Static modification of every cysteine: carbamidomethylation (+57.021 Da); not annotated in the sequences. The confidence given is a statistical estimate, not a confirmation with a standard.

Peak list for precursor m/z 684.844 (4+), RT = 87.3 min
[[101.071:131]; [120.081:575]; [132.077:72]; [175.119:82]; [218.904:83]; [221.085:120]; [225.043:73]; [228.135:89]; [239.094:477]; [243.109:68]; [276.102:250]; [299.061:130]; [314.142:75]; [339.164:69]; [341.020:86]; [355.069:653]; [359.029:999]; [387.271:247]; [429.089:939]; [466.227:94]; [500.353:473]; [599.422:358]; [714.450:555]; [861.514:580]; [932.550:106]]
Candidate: ESGPLESEAM(ox)VM(ox)GVLNQAFDVLVLR 0.90
Modifications: oxidation on M10 and oxidation on M12 | Elemental formula: C118H194N30O40S2 | Theoretical neutral mass: 2735.3510 Da | Intensity explained: 45% | Bond coverage: 7 of 24 | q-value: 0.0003 | Protein: DIS3-like exonuclease 2 (Dis3l2, Q8CI75) | Taxon: Mus musculus | Precursor neutral mass: 2735.347 Da | Stretches of unproven order: E1-Q17, V23-L24
Peak annotations: y7 = 861.514; immonium F = 120.081; y6 = 714.450; y4 = 500.353; y5 = 599.422; y3 = 387.271; immonium Q = 101.071; y8 = 932.550; b5-H2O = 466.227; internal LN = 228.135; y1 = 175.119; internal NQ = 243.109

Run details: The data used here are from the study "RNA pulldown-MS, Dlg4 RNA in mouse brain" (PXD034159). The biological source of the sample is Mus musculus. Sample conditions: material: brain lysate; extract: RNA pulldown eluate (biotin elution). Protease for the digest: trypsin. Mass spectrometer used: Q Exactive HF.